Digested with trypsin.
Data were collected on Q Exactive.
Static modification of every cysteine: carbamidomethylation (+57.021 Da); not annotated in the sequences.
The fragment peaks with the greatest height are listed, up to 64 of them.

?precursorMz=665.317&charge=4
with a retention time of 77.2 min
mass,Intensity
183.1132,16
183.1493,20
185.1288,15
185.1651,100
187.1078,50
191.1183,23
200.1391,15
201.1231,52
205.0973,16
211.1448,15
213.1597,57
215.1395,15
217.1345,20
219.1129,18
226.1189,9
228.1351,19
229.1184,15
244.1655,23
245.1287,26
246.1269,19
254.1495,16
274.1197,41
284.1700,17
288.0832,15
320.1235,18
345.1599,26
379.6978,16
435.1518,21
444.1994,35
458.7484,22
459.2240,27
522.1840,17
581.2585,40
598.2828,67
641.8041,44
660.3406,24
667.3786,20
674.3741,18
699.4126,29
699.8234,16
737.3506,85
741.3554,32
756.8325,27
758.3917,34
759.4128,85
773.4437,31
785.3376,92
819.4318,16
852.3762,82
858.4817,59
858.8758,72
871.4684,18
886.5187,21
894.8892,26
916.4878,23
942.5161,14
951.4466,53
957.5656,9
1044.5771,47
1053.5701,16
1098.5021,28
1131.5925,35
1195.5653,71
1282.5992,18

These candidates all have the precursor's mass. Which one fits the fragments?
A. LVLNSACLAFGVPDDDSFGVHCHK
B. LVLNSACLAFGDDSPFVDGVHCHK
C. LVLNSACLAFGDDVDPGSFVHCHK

Answer: B

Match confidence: firm, 99%
Interpreted peaks:
284.1700 y2
444.1994 y3
581.2585 y4
737.3506 y6
852.3762 y7
951.4466 y8
1098.5021 y9
1195.5653 y10
598.2828 y10++
1282.5992 y11
641.8041 y11++
756.8325 y13++
785.3376 y14++
858.8758 y15++
213.1597 b2
758.3917 b7
871.4684 b8
942.5161 b9
741.3554 b7-NH3
185.1651 a2
185.1288 LA internal
191.1183 AF-CO internal
200.1391 LN-CO internal
205.0973 FG internal
217.1345 PF-CO internal
219.1129 AF internal
228.1351 LN internal
245.1287 PF internal
246.1269 CL-CO internal
274.1197 CL internal
288.0832 GDD internal
320.1235 FGD internal
345.1599 ACL internal
435.1518 HCH internal
459.2240 PFVD internal